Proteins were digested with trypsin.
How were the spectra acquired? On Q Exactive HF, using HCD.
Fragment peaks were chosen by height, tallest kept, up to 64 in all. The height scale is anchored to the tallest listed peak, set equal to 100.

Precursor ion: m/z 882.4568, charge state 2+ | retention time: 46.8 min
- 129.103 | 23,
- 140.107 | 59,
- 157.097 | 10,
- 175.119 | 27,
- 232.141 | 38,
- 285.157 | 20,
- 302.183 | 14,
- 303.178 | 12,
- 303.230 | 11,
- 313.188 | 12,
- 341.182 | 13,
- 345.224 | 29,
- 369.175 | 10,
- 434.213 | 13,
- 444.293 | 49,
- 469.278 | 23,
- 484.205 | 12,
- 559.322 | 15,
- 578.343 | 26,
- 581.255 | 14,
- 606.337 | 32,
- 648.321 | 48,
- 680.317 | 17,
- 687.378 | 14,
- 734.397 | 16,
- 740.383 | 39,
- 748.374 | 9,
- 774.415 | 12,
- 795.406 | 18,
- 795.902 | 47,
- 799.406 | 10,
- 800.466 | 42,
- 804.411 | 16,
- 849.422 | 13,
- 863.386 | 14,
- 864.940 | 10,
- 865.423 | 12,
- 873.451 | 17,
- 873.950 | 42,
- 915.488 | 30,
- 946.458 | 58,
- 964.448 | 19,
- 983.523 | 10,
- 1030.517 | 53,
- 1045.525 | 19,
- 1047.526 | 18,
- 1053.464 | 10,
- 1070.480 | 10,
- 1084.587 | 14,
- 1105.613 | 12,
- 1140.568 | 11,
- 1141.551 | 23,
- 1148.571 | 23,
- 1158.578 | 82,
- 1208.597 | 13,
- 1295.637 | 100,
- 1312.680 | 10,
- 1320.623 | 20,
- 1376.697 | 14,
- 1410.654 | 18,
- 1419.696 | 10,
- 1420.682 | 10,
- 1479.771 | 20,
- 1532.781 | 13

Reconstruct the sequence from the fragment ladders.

The uncharged mass of the precursor at m/z 882.4568 (2+) is 1762.899 Da.

y series, C-terminal residue first, counted from water plus a proton (19.018):
y1 175.119: +156.101 = R
y2 232.141: +57.022 = G
y3 345.224: +113.083 = L/I
y4 444.293: +99.069 = V
y5 559.322: +115.029 = D
y6 687.378: +128.056 = Q
y7 800.466: +113.088 = L/I
y8 915.488: +115.022 = D
y9 1030.517: +115.029 = D
y10 1158.578: +128.061 = Q
y11 1295.637: +137.059 = H
y ion 1479.771: +184.134 = a gap that may be A + L/I (this step gives no order)
Last y -> MH+ (whole peptide): 284.14 = a gap that may be F + H (this step gives no order)

b ions read from the N-terminal end; the starting point is a proton (1.007):
b ion 157.097: +156.090 = a gap that may be R, or G + V (this step gives no order)
b ion 285.157: +128.060 = Q
b ion 469.278: +184.121 = a gap that may be A + L/I (this step gives no order)
b ion 606.337: +137.059 = H
b ion 734.397: +128.060 = Q
b ion 849.422: +115.025 = D
b ion 964.448: +115.026 = D
b ion 1320.623: +356.175 = a gap of unknown composition
b ion 1419.696: +99.073 = V
b ion 1532.781: +113.085 = L/I
From the final b ion to the full peptide (MH+, water subtracted): 213.11 = a gap that may be G + R, or N + V (this step gives no order)

Putting the steps together: <156.090>Q<184.121>HQDDLQDVLGR. This is not a full sequence. L is written for L/I.

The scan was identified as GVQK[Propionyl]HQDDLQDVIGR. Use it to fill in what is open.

Gap 156.090 -> GV (156.090)
Gap 184.121 -> K[Propionyl] (184.121)
The whole peptide comes to 1762.896 Da, against 1762.899 measured.

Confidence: very likely, 90%
Peak annotations: 129.103 a2; 157.097 b2; 175.119 y1; 232.141 y2; 285.157 b3; 313.188 int(QK[Propionyl]); 345.224 y3; 444.293 y4; 469.278 b4; 559.322 y5; 578.343 a5; 606.337 b5; 648.321 y11^2+; 687.378 y6; 734.397 b6; 740.383 y12^2+; 795.406 b14^2+; 795.902 y13-NH3^2+; 800.466 y7; 804.411 y13^2+; 849.422 b7; 873.451 precursor-H2O^2+; 873.950 precursor-NH3^2+; 915.488 y8; 964.448 b8; 1030.517 y9; 1140.568 y10-H2O; 1141.551 y10-NH3; 1158.578 y10; 1295.637 y11; 1320.623 b11; 1419.696 b12; 1479.771 y12; 1532.781 b13